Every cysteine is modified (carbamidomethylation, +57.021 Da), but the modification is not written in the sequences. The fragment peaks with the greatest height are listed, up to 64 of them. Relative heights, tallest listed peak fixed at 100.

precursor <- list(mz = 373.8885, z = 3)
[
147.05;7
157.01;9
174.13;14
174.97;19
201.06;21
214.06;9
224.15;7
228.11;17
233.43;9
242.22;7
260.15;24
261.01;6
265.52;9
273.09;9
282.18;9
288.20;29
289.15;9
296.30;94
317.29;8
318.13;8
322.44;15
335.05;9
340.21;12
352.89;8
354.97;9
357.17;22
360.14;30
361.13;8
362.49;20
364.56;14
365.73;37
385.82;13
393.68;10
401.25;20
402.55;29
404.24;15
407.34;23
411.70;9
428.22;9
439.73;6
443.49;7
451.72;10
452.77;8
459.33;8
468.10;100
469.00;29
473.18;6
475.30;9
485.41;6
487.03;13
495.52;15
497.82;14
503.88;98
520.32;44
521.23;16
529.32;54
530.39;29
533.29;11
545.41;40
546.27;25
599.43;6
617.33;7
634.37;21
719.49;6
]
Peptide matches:
1. LAKYN[Deamidated]QILR (prob. 0.65)
2. LAKYNQ[Deamidated]ILR (prob. 0.30)
Too few site-determining ions to place the modification firmly.
Annotated peaks for the leading candidate: 174.97 y1 +R, 288.20 y2 +L, 401.25 y3 +I, 529.32 y4 +Q, 404.24 y6²⁺ +YN[Deamidated], 468.10 y7²⁺ +K, 503.88 y8²⁺ +A, 296.30 b5²⁺, 719.49 b6 +Q, 360.14 b6²⁺, 473.18 b8²⁺ +IL

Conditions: Sample source (organism): Rattus norvegicus. Recorded for this sample: strain: Brown Norway; material: retina; health: ocular hypertension; treatment: hypertonic saline episcleral vein injection; time: 3 weeks after ocular hypertension. Proteolytic enzyme: trypsin. Data were collected on LTQ Orbitrap Velos. Fragment masses are of low resolution, good to about 0.5 m/z.